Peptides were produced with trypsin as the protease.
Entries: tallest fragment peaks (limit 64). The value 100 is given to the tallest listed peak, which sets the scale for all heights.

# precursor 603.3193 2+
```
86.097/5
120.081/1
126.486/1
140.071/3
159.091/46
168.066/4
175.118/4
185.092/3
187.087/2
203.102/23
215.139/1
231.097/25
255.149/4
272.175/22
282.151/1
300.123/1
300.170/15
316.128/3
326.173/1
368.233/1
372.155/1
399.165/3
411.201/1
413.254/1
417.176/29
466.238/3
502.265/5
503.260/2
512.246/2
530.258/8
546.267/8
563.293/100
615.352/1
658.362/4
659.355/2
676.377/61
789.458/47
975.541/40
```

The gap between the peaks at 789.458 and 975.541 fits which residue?
A gap of 186.083 fits tryptophan (W), residue mass 186.079.

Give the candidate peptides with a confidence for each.
TEWILPGSFR
ID confidence: very high, 99%

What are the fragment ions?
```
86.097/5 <imm. L/I>
120.081/1 <imm. F>
126.486/1 <unknown>
140.071/3 <unknown>
159.091/46 <imm. W>
168.066/4 <unknown>
175.118/4 <y1>
185.092/3 <unknown>
187.087/2 <unknown>
203.102/23 <a2>
215.139/1 <unknown>
231.097/25 <b2>
255.149/4 <unknown>
272.175/22 <int WI-CO>
282.151/1 <y5^2>
300.123/1 <unknown>
300.170/15 <int WI>
316.128/3 <int EW>
326.173/1 <unknown>
368.233/1 <unknown>
372.155/1 <unknown>
399.165/3 <b3-H2O>
411.201/1 <unknown>
413.254/1 <int WIL>
417.176/29 <b3>
466.238/3 <y4>
502.265/5 <a4>
503.260/2 <unknown>
512.246/2 <b4-H2O>
530.258/8 <b4>
546.267/8 <y5-NH3>
563.293/100 <y5>
615.352/1 <unknown>
658.362/4 <y6-H2O>
659.355/2 <y6-NH3>
676.377/61 <y6>
789.458/47 <y7>
975.541/40 <y8>
```

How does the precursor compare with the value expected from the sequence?
Compared with the calculated m/z (603.3193), the error amounts to 0.0 ppm.